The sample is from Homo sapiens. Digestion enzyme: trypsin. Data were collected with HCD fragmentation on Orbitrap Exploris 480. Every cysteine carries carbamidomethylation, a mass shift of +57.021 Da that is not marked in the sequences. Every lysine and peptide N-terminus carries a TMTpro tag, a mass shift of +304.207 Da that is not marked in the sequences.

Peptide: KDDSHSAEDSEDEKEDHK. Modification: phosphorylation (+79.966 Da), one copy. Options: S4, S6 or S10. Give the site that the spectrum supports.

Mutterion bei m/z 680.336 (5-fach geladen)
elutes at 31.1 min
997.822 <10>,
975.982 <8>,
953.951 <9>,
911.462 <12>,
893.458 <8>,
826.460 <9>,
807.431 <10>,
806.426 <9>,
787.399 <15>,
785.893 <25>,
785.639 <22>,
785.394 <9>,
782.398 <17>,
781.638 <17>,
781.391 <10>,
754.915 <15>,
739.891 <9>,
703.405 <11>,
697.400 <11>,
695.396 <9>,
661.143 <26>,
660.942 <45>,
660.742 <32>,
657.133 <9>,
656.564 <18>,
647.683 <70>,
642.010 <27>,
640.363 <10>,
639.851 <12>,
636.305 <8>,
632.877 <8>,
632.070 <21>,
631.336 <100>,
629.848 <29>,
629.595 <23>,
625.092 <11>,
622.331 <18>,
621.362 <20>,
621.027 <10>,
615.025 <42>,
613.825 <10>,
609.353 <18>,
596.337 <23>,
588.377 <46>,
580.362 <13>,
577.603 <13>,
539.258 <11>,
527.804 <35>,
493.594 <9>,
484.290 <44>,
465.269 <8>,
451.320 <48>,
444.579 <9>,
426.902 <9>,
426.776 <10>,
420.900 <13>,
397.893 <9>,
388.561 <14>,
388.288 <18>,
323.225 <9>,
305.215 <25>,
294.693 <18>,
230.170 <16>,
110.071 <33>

Judged by b6+++ at 426.902, b8+++ at 493.594 and b6++ at 639.851, the fit is to S10 and not to S6. Looking at b4++ at 527.804, b5++ at 596.337 and b6++ at 639.851, the match is with S10, not with S4. It is on S10, making the peptide KDDSHSAEDS[+79.9663]EDEKEDHK.

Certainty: 99%
Marked peaks: immonium H at 110.071 | y2++ at 294.693 | whole tag at 305.215 | b5+++ at 397.893 | b2++ at 426.776 | b6+++ at 426.902 | y1 at 451.320 | y6+++ at 465.269 | b3++ at 484.290 | b8+++ at 493.594 | b4++ at 527.804 | y2 at 588.377 | b5++ at 596.337 | b6-NH3++ at 631.336 | y5++ at 632.877 | b6++ at 639.851 | p-H3PO4^5 at 660.742 | p-H3PO4^5 13C at 660.942 | p-H3PO4^5 13C2 at 661.143 | y6++ at 697.400 | y3 at 703.405 | b8++ at 739.891 | y7++ at 754.915 | int. EDEK at 806.426 | y10-H3PO4++ at 911.462 | b12-H3PO4++ at 953.951 | y11-H3PO4++ at 975.982